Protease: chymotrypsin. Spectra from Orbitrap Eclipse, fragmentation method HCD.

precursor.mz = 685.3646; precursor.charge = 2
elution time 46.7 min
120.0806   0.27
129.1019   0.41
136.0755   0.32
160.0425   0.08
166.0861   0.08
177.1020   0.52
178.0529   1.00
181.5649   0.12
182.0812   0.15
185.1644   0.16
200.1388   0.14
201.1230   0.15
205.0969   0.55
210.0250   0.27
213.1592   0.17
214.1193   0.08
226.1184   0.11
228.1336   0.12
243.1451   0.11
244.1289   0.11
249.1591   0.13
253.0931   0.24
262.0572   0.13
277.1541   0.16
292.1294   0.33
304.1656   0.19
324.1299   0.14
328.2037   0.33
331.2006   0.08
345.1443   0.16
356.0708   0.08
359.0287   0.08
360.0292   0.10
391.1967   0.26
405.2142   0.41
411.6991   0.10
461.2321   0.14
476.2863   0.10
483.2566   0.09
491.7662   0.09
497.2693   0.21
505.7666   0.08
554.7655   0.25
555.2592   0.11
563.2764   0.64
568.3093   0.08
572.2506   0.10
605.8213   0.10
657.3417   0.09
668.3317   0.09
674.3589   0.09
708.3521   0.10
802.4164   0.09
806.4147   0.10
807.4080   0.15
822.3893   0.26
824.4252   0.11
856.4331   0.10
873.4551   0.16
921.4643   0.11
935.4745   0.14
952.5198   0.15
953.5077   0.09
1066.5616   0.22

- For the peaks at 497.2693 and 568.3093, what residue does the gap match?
  Spacing 71.0400 -> alanine (A), residue mass 71.0371.

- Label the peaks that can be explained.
  497.2693: y(4)+; 568.3093: y(5)+ +A; 824.4252: y(7)+ +QQ; 952.5198: y(8)+ +K; 1066.5616: y(9)+ +N; 205.0969: b(2)+ +GF; 304.1656: b(3)+ +V; 674.3589: b(6)+ +NKQ; 802.4164: b(7)+ +Q; 873.4551: b(8)+ +A; 505.7666: b(9)++ +H; 563.2764: b(10)++ +D; 806.4147: y(7)-H2O+; 807.4080: y(7)-NH3+; 657.3417: b(6)-NH3+; 856.4331: b(8)-NH3+; 554.7655: b(10)-NH3++; 177.1020: a(2)+; 324.1299: AHD internal; 120.0806: F immonium

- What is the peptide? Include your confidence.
  #1 GFVNKQQAHDLL, probability 99%

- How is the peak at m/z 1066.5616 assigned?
  Ion y(9)+ is the peak at m/z 1066.5616: the last 9 residues (NKQQAHDLL), charge 1+.

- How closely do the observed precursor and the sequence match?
  Computed m/z 685.3648, giving -0.3 ppm error.

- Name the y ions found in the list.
  y4, y5, y7, y8 and y9.